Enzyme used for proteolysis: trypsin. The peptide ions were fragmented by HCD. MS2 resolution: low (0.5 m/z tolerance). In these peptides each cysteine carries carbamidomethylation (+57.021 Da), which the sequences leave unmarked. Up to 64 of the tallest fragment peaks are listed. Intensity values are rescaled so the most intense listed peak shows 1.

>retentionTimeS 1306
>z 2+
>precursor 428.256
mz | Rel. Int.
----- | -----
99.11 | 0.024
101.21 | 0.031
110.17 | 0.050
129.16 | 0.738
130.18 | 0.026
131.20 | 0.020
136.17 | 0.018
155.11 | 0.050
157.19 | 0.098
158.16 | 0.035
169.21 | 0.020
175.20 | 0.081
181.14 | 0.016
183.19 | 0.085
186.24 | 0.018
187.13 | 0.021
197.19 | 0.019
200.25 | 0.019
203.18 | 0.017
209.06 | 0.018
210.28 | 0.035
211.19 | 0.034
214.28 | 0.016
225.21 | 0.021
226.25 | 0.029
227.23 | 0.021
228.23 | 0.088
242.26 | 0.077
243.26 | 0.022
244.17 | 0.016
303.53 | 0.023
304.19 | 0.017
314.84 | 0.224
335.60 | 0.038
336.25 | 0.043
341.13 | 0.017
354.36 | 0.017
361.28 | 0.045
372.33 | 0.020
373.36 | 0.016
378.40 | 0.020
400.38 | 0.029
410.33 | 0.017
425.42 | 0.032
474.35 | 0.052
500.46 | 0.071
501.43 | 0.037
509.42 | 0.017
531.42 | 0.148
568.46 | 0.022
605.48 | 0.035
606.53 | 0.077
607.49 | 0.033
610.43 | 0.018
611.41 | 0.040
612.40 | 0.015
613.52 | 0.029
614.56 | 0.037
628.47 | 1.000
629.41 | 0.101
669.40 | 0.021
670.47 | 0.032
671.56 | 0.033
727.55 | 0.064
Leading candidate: KVPGIGER
Est. probability: 0.99
Other contenders: -
Modifications: none | Chemical formula: C37H66N12O11 | Intensity explained: 48% | Bond coverage: 6 of 7 | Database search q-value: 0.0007 | Measured neutral mass: 854.497 Da | Order taken from the database: G6-E7
Peak annotations:
  101.21 a1
  157.19 y1-H2O
  175.20 y1
  210.28 b2-H2O
  228.23 b2
  314.84 y6^2+
  361.28 y3
  474.35 y4
  531.42 y5
  611.41 y6-NH3
  612.40 y6-NH3 isotope
  628.47 y6
  629.41 y6 isotope
  727.55 y7